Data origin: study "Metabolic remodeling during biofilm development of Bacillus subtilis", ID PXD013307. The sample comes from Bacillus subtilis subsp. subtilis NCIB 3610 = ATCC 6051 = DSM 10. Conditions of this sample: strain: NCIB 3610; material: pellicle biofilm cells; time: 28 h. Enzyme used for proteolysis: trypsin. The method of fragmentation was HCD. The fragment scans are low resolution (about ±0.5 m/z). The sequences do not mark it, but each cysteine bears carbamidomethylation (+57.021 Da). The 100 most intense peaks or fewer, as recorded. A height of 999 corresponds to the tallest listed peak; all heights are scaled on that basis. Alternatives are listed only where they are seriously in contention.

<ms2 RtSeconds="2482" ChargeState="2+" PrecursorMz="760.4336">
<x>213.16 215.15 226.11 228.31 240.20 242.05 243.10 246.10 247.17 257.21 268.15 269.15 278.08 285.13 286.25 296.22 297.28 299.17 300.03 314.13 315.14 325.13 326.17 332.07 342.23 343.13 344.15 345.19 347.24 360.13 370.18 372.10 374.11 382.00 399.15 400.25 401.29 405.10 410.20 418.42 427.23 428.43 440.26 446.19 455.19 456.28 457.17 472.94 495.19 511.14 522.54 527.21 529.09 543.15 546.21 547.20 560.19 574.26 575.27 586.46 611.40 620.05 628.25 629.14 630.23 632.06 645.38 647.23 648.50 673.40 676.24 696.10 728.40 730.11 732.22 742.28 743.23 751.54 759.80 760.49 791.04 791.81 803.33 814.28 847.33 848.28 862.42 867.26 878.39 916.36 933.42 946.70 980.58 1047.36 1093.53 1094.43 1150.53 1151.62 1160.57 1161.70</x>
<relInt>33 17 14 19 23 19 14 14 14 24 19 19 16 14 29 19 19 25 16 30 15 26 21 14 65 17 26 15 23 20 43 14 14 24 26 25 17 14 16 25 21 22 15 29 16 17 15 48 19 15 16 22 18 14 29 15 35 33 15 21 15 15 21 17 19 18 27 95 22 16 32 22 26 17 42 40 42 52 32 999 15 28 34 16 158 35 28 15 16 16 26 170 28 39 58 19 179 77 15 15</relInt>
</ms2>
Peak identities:
240.20 → b3-NH3
257.21 → b3
285.13 → y2-H2O
342.23 → a4
370.18 → b4
410.20 → b5-NH3
427.23 → b5
455.19 → y4-H2O
543.15 → y5-NH3
546.21 → a6
560.19 → y5
574.26 → b6
575.27 → b6 iso1
647.23 → y6
673.40 → b7
751.54 → precursor-H2O(2+)
847.33 → y8
848.28 → y8 iso1
946.70 → y9
1047.36 → b11
1093.53 → y10
1094.43 → y10 iso1
1150.53 → y11
1151.62 → y11 iso1
Ranking: {"KAGLGFVSLSSGLQR": "very strong"}
Elemental formula: C67H114N20O20
Bond coverage: 8 of 14
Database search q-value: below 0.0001
Organism: Bacillus subtilis
Neutral mass: 1518.853 Da
Order not shown by the fragments: K1-G3, S8-L9, G12-R15